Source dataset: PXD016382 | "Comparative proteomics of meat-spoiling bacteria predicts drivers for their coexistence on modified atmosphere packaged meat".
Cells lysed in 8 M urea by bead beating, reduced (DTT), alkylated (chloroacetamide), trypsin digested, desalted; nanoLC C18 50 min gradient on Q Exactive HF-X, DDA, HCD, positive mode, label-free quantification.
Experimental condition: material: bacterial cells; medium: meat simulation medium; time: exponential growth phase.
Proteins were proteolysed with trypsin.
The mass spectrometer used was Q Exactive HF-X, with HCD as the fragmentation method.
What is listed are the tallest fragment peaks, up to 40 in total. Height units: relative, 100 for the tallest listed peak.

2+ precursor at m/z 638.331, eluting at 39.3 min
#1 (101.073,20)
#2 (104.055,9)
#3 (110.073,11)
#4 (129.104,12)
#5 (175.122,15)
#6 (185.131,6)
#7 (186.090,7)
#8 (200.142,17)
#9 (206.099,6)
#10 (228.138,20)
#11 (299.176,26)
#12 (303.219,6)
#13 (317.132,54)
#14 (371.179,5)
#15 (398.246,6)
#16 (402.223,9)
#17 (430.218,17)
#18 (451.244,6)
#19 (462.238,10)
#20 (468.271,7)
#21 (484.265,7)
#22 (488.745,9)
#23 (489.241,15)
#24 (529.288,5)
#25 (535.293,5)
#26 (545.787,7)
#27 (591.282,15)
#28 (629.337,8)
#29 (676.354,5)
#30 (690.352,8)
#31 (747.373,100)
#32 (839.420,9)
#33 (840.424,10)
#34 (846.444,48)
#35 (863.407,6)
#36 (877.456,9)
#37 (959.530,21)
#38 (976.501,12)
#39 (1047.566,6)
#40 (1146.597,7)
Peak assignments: 175.122 [y1 +R], 462.238 [y4 +ASE], 591.282 [y5 +E], 690.352 [y6 +V], 747.373 [y7 +G], 846.444 [y8 +V], 959.530 [y9 +L], 317.132 [b3 +MGQ], 430.218 [b4 +L], 529.288 [b5 +V], 535.293 [y10-H2O++], 402.223 [a4], 186.090 [internal GQ], 101.073 [immonium Q], 104.055 [immonium M]
Peptide matches:
1. MGQLVGVEASER (prob. 99%)
Chemical formula: C52H90N16O19S
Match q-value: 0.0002
Order not shown by the fragments: M1-Q3, A9-E11
Likely co-fragmented peptide: NLAVASTM(ox)GPGLK (2+, m/z 637.86): 228.138 [b2], 299.176 [b3], 398.246 [b4], 877.456 [y9], 1047.566 [y11]